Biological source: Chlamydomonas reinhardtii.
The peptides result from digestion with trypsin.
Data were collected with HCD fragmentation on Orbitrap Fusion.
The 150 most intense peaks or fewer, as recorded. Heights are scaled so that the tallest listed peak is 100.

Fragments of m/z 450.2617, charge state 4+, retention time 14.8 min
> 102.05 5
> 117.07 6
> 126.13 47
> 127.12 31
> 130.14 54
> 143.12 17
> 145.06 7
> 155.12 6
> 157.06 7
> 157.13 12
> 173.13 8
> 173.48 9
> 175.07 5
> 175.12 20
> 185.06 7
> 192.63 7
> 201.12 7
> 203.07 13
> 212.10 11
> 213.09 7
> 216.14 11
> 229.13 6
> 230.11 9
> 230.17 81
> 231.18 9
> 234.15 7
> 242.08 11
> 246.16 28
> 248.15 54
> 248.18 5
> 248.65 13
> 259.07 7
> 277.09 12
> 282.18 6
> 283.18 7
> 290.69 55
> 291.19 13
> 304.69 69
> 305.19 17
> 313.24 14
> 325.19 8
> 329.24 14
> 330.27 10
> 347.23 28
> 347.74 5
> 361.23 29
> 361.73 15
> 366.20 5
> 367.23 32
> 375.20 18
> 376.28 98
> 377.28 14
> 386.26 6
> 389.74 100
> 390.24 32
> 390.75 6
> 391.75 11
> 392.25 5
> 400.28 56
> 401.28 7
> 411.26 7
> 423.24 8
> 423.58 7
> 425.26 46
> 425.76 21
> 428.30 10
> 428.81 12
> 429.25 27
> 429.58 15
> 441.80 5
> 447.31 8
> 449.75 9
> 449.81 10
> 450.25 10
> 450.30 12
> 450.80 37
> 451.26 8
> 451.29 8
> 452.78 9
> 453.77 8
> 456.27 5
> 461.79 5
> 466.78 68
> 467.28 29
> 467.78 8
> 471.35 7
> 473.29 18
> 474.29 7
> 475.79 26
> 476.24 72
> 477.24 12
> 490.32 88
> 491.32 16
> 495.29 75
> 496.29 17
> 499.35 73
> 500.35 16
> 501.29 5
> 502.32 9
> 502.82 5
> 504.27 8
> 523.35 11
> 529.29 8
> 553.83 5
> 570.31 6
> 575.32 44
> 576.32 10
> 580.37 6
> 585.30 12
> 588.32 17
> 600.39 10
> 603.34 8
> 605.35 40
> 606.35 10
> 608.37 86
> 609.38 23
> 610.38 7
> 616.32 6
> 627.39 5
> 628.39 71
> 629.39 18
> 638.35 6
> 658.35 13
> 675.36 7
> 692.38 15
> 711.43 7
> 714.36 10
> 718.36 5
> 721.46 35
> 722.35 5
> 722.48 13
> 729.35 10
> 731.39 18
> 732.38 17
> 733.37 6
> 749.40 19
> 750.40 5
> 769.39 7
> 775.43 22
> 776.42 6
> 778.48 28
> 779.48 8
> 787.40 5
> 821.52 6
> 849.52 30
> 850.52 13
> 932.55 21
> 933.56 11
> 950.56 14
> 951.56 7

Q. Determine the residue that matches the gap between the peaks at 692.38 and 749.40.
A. The residue matching the gap of 57.02 is glycine (G), residue mass 57.02.

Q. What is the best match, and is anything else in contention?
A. [TMT6plex]-HQLIGATVGSDNK[TMT6plex] (confidence 99%)

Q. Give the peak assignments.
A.
389.74,b5++
376.28,y1+
490.32,y2+
608.37,b3+
230.17,tag ion
495.29,b2+
304.69,b3++
466.78,b7-H2O++
130.14,reporter ion
248.15,b2++
126.13,reporter ion
425.26,b6++
605.35,y3+
721.46,b4+
390.24,b5++ isotope
367.23,b1+
127.12,reporter ion
849.52,b6+
467.28,b7-H2O++ isotope
361.23,b4++
778.48,b5+
475.79,b7++
609.38,b3+ isotope
425.76,b6++ isotope
932.55,b7-H2O+
749.40,y5+
473.29,y2-NH3+
731.39,y5-H2O+
588.32,y3-NH3+
305.19,b3++ isotope
496.29,b2+ isotope
732.38,y5-NH3+
491.32,y2+ isotope
692.38,y4+
361.73,b4++ isotope
377.28,y1+ isotope
950.56,b7+
248.65,b2++ isotope
850.52,b6+ isotope
203.07,SD internal
933.56,b7-H2O+ isotope
212.10,GAT-H2O internal
606.35,y3+ isotope
230.11,GAT internal
231.18,tag ion isotope
779.48,b5+ isotope
467.78,b7-H2O++ 2nd isotope
173.13,TV-CO internal
474.29,y2-NH3+ isotope
201.12,TV internal
185.06,SD-H2O internal
675.36,y4-NH3+
610.38,b3+ 2nd isotope
951.56,b7+ isotope
145.06,GS internal
390.75,b5++ 2nd isotope
580.37,a3+
117.07,GS-CO internal
821.52,a6+
553.83,b9++
366.20,y5-H2O++
175.07,SD-CO internal
750.40,y5+ isotope

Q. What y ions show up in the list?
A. y1, y2, y3, y4 and y5.

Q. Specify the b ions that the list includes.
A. b1, b2, b3, b4, b5, b6, b7 and b9.